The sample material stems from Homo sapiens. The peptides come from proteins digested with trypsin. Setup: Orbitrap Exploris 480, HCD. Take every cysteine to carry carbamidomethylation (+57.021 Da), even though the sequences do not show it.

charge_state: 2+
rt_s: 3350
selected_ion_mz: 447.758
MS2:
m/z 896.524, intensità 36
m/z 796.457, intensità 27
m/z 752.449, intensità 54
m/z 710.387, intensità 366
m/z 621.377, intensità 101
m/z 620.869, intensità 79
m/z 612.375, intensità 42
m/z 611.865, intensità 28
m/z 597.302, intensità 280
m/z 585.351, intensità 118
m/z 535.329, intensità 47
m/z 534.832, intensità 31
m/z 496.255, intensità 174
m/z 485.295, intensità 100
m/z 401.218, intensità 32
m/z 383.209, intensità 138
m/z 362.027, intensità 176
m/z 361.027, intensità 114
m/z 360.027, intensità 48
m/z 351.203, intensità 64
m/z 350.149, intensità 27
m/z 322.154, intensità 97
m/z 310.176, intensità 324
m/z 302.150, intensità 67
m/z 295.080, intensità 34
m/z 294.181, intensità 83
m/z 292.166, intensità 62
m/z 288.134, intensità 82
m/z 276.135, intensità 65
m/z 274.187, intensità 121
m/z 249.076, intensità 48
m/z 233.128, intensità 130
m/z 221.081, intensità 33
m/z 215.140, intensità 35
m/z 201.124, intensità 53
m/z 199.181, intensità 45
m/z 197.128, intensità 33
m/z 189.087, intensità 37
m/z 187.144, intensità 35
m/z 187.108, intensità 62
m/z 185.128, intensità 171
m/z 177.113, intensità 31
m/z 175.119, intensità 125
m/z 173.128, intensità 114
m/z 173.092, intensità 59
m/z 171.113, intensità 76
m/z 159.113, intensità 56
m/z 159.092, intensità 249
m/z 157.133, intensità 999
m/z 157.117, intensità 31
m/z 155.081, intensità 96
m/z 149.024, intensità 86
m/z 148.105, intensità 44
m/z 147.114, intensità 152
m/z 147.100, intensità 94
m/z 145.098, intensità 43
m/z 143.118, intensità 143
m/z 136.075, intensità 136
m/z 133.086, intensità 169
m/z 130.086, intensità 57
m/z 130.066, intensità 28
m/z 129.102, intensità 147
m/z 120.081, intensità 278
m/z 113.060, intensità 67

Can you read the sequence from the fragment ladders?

With m/z 447.758 and charge 2+, the precursor has a neutral mass of 893.501 Da.

y series, reading in from the C-terminus, initial value water plus a proton (19.018):
y1 147.114: +128.096 = K
y2 310.176: +163.062 = Y
y3 496.255: +186.079 = W
y4 597.302: +101.047 = T
y5 710.387: +113.085 = L/I
From the final y ion to the full peptide (MH+): 184.12 = possibly A + L/I

These singly charged ions give only part of the sequence: <184.12>LTWYK. L is written for L/I.

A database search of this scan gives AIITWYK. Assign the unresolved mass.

AI accounts for the 184.12 gap (calc. 184.121).
Total: 893.501 Da calculated, 893.501 Da from the precursor.

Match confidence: 99%
Marked peaks: 129.102 (y1-H2O) | 130.086 (y1-NH3) | 136.075 (imm. Y) | 147.114 (y1) | 157.133 (a2) | 159.092 (imm. W) | 185.128 (b2) | 187.144 (internal IT-CO) | 197.128 (internal IT-H2O) | 215.140 (internal IT) | 288.134 (internal TW) | 292.166 (y2-H2O) | 310.176 (y2) | 322.154 (internal WY-CO) | 350.149 (internal WY) | 383.209 (internal ITW-H2O) | 401.218 (internal ITW) | 496.255 (y3) | 597.302 (y4) | 710.387 (y5)